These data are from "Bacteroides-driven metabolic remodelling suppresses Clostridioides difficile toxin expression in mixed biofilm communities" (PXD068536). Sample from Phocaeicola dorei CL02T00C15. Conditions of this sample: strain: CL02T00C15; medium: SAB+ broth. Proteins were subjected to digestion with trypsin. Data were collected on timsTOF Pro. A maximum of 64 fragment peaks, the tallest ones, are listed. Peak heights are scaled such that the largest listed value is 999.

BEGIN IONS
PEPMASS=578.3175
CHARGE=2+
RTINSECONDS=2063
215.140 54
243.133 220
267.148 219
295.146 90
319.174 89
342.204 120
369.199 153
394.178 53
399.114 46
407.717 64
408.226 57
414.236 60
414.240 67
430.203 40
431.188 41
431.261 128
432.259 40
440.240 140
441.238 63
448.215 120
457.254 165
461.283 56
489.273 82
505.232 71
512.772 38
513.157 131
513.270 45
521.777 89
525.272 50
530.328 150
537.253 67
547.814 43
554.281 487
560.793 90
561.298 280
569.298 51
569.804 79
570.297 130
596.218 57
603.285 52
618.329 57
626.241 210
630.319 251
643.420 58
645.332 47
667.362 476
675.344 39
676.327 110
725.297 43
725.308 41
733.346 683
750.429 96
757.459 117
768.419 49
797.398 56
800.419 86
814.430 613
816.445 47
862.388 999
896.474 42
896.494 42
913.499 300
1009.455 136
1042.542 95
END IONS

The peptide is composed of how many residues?
The peptide has 10 residues.

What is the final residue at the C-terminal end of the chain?
Arginine, i.e. R.

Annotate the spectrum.
  215.140 a2
  243.133 b2
  342.204 b3
  369.199 y3
  407.717 y7^2
  440.240 y4
  457.254 y8^2
  489.273 b4
  512.772 y9-18^2
  513.270 y9-17^2
  521.777 y9^2
  537.253 y5-17
  554.281 y5
  569.804 parent-17^2
  667.362 y6
  797.398 y7-17
  814.430 y7
  896.474 y8-17
  913.499 y8
  1042.542 y9

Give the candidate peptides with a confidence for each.
IEVFLNAHGR, 0.99

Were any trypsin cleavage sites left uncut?
No missed sites.

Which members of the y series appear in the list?
y3, y4, y5, y6, y7, y8 and y9.

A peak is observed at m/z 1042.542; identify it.
m/z 1042.542, ion y9, the last 9 residues (EVFLNAHGR), charge 1+.